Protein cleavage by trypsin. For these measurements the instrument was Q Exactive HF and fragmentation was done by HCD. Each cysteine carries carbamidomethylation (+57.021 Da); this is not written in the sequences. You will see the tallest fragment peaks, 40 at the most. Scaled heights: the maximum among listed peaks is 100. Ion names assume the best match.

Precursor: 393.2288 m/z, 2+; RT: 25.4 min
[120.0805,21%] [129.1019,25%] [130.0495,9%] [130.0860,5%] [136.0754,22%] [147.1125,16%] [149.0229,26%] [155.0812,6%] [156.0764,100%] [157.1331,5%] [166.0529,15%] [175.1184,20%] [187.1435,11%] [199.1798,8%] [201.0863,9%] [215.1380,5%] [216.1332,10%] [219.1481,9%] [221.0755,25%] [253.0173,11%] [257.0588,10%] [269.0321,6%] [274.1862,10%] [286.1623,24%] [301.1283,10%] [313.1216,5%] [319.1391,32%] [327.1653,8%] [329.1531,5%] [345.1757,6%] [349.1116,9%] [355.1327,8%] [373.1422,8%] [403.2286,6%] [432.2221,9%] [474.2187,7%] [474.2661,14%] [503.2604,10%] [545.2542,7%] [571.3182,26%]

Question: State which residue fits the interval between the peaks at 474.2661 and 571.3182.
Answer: Difference 97.0521, in line with proline (P) (residue mass 97.0528).

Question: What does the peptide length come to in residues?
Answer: Its length is 7 residues.

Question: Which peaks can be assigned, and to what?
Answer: 175.1184 -> y1; 274.1862 -> y2; 403.2286 -> y3; 474.2661 -> y4; 571.3182 -> y5; 286.1623 -> y5 2+; 215.1380 -> b2; 187.1435 -> a2

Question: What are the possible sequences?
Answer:
- LTPAEVR [confident]

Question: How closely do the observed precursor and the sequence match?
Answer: The m/z calculates to 393.2294, so the error is -1.6 ppm.

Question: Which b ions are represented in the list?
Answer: b2.